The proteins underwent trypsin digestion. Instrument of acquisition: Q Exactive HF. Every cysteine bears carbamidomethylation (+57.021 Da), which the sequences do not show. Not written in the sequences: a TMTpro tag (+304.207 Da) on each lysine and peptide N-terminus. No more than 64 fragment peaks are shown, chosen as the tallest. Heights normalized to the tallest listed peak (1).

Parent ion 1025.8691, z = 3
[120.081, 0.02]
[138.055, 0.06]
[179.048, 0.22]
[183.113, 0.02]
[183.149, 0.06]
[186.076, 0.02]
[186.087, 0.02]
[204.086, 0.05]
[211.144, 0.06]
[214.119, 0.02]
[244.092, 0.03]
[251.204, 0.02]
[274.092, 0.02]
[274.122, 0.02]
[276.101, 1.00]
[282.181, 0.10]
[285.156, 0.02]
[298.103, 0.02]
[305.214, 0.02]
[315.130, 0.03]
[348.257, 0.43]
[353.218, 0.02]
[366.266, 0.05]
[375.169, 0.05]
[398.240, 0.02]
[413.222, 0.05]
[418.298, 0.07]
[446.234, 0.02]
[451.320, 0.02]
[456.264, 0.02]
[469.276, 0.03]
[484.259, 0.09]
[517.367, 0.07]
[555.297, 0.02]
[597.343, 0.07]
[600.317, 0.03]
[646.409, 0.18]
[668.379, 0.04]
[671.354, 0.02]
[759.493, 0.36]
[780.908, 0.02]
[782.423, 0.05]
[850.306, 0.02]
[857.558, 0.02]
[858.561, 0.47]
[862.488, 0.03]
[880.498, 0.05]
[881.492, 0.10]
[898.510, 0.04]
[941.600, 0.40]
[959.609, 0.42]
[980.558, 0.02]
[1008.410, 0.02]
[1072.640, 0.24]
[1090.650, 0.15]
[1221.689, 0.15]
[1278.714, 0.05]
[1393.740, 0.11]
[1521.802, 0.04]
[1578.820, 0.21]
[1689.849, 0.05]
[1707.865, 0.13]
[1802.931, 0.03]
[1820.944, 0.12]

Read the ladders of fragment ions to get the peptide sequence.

With a charge of 3+, the precursor at m/z 1025.8691 amounts to 3074.585 Da as a neutral molecule.

Take water plus a proton (19.018) as the start and read the y series from the C-terminus:
y1 179.048: +160.030 = C(+57.02)
y2 276.101: +97.053 = P
y3 375.169: +99.068 = V
Beyond the last y ion, up to the whole peptide (MH+): 2700.42 = a gap, left open

From a start of one proton (1.007), the b ions read from the N-terminal end:
b1 418.298: +417.291 = L/I with the terminal +304.21
b2 517.367: +99.069 = V
b3 646.409: +129.042 = E
b4 759.493: +113.084 = L/I
b5 858.561: +99.068 = V
b6 959.609: +101.048 = T
b7 1090.650: +131.041 = M
b8 1221.689: +131.039 = M
b9 1278.714: +57.025 = G
b10 1393.740: +115.026 = D
b11 1521.802: +128.062 = Q
b12 1578.820: +57.018 = G
b13 1707.865: +129.045 = E
b14 1820.944: +113.079 = L/I

Across the two ladders, b 1820.944 to the complement of y 375.169: 880.49 = a gap, left open

Reading, N- to C-terminus: LVELVTMMGDQGEL(880.49 Da)VPC (unresolved stretches are given as masses). Mass does not tell L from I, so L stands for either.

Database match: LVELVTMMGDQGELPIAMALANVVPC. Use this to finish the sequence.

880.49 = PIAMALANV (calculated 880.484)
Whole peptide: calculated 3074.585 Da, measured 3074.585.

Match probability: 0.99
Peak assignments: 179.048 y1+, 183.149 int LP-CO, 186.087 int QG, 211.144 int LP, 214.119 int NV, 244.092 int DQ, 274.122 int AMA, 276.101 y2+, 282.181 int PIA, 285.156 int ANV, 305.214 tag ion, 315.130 int QGE, 375.169 y3+, 398.240 int LANV, 413.222 int PIAM, 418.298 b1+, 484.259 int PIAMA, 517.367 b2+, 597.343 int PIAMAL, 646.409 b3+, 759.493 b4+, 858.561 b5+, 941.600 b6-H2O+, 959.609 b6+, 1072.640 b7-H2O+, 1090.650 b7+, 1221.689 b8+, 1278.714 b9+, 1393.740 b10+, 1521.802 b11+, 1578.820 b12+, 1689.849 b13-H2O+, 1707.865 b13+, 1802.931 b14-H2O+, 1820.944 b14+